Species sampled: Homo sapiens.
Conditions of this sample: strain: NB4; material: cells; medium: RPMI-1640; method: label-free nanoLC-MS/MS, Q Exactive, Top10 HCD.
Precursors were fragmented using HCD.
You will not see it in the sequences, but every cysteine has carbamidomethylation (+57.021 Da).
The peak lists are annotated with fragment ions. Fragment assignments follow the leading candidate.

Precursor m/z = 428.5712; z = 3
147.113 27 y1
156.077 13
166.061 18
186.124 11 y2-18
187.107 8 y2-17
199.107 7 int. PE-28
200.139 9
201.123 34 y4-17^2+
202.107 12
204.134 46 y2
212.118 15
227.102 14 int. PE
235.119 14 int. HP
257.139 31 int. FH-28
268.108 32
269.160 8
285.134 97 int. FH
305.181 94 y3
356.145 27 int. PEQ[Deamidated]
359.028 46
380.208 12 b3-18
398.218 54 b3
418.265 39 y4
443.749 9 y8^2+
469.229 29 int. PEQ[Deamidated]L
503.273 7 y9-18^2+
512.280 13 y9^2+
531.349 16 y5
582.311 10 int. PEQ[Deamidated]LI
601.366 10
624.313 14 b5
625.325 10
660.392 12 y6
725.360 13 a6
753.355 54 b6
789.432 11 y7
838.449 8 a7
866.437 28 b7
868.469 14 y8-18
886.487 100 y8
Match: IFHPEQ[Deamidated]LITGK
How sure: 50%
Alternative assignments: LFHPEQ[Deamidated]LITGK - 50%